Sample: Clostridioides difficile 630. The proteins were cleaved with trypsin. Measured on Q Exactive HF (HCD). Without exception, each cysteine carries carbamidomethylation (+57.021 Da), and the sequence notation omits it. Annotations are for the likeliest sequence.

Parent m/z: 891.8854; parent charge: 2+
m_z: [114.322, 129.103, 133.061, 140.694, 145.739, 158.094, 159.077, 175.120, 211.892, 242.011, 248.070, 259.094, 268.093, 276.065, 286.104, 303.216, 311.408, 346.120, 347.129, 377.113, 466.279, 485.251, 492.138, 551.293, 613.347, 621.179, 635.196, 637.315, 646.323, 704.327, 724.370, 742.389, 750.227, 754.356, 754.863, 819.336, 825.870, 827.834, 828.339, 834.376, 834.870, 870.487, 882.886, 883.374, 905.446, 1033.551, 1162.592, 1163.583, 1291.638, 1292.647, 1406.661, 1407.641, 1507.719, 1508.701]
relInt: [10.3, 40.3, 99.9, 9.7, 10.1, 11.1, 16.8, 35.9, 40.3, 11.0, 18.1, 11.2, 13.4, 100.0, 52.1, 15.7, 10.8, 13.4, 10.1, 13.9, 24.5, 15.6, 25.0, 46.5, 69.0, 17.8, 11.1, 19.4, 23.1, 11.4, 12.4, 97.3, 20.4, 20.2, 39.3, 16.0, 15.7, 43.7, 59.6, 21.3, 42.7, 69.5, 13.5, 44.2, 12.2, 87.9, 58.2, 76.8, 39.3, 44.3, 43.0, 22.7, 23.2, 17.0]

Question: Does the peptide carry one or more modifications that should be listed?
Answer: Modifications to report: none.

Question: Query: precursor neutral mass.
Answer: The expression (m/z − 1.00728) × 2 evaluates to 1781.756 Da.

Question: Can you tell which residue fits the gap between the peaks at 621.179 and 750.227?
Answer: Gap of 129.048 observed, consistent with residue mass 129.043 for glutamate (E).

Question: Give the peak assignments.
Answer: 303.216 [y2 +RK] | 466.279 [y3 +Y] | 613.347 [y4 +F] | 742.389 [y5 +E] | 870.487 [y6 +K] | 1033.551 [y7 +Y] | 1162.592 [y8 +E] | 1291.638 [y9 +E] | 646.323 [y9(2+)] | 1406.661 [y10 +D] | 1507.719 [y11 +T] | 754.356 [y11(2+)] | 834.376 [y12(2+) +C] | 276.065 [b2 +DC] | 377.113 [b3 +T] | 492.138 [b4 +D] | 621.179 [b5 +E] | 750.227 [b6 +E] | 129.103 [y1-H2O] | 637.315 [y9-H2O(2+)] | 825.870 [y12-NH3(2+)] | 248.070 [a2] | 882.886 [prec-H2O(2+)] | 883.374 [prec-NH3(2+)] | 259.094 [EE internal] | 1292.647 [y9 iso1]

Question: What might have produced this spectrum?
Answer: DCTDEEYKEFYRK (prob. 99%)

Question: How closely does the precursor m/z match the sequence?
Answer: Calculated m/z: 891.8856; error: -0.2 ppm.

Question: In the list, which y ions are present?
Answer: y2, y3, y4, y5, y6, y7, y8, y9, y10, y11 and y12.